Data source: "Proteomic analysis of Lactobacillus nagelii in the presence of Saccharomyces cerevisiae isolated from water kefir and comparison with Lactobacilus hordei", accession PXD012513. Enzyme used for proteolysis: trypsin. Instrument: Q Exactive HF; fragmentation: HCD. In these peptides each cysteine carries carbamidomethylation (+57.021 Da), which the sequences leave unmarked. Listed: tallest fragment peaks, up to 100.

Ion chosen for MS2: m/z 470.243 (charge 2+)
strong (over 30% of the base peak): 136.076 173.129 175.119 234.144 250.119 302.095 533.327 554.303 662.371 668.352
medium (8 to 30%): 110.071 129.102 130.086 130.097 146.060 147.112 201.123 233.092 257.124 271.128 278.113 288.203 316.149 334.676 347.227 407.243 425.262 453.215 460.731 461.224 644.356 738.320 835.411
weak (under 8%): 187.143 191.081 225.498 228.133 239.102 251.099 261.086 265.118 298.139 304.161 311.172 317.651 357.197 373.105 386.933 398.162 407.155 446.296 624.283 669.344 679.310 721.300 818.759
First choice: NYESVISK
Probability correct: 99%
Bonds covered: 6 of 7; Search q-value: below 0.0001; Source protein: Dipeptidase (BSQ49_05420, A0A3Q8CXH2); Precursor neutral mass: 938.471 Da; Residues the ladder does not order: N1-Y2
Explained peaks: a2 250.12; immonium Y 136.08; y6 662.37; y5 533.33; y2 234.14; internal IS-28 173.13; y3 347.23; y1-18 129.10; y6-18 644.36; y1 147.11; internal ESV 316.15; internal IS 201.12; y1-17 130.09; b2 278.11; y4 446.30; b2-17 261.09; internal ESV-18 298.14; b3 407.16